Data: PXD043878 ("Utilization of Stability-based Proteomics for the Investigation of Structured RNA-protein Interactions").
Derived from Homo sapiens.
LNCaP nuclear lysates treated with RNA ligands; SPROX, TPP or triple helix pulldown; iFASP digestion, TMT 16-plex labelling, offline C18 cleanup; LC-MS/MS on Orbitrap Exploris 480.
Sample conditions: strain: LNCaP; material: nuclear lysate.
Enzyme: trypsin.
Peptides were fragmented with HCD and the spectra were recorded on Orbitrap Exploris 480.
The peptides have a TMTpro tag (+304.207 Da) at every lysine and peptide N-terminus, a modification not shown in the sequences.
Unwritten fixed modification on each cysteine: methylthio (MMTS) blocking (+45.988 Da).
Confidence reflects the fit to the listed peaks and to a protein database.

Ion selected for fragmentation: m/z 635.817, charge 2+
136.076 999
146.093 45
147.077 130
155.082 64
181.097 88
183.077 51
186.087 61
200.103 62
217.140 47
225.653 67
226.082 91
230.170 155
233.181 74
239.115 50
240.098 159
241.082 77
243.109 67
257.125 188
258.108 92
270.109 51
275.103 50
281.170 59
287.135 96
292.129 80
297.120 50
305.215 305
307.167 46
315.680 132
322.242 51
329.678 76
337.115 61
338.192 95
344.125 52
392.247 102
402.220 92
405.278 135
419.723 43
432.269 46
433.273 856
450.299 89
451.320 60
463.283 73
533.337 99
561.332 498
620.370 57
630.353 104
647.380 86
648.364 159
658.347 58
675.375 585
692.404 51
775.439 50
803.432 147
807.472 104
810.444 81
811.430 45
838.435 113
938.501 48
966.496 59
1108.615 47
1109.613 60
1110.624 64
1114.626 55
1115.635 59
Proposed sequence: QQNYQQAS
Posterior probability: 0.90
Molecular formula: C47[13C]7H84N14[15N]2O19; Matched intensity: 56%; Bond coverage: 5 of 7; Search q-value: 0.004; Protein: Kinectin (KTN1, Q86UP2); Residues: 982-989; Precursor neutral mass: 1269.619 Da; Cleavage: one end was not made by the enzyme
Peak identities:
136.076 999 imm. Y
146.093 45 ?
147.077 130 ?
155.082 64 ?
181.097 88 ?
183.077 51 ?
186.087 61 ?
200.103 62 internal QA
217.140 47 ?
225.653 67 ?
226.082 91 ?
230.170 155 ?
233.181 74 ?
239.115 50 ?
240.098 159 ?
241.082 77 ?
243.109 67 internal QN
257.125 188 internal QQ
258.108 92 ?
270.109 51 ?
275.103 50 ?
281.170 59 ?
287.135 96 y3-H2O
292.129 80 internal YQ
297.120 50 ?
305.215 305 tag ion
307.167 46 ?
315.680 132 ?
322.242 51 ?
329.678 76 ?
337.115 61 ?
338.192 95 ?
344.125 52 ?
392.247 102 ?
402.220 92 ?
405.278 135 a1
419.723 43 ?
432.269 46 ?
433.273 856 b1
450.299 89 ?
451.320 60 ?
463.283 73 ?
533.337 99 a2
561.332 498 b2
620.370 57 ?
630.353 104 ?
647.380 86 a3
648.364 159 ?
658.347 58 b3-NH3
675.375 585 b3
692.404 51 ?
775.439 50 ?
803.432 147 ?
807.472 104 ?
810.444 81 a4
811.430 45 ?
838.435 113 b4
938.501 48 a5
966.496 59 b5
1108.615 47 ?
1109.613 60 ?
1110.624 64 ?
1114.626 55 ?
1115.635 59 ?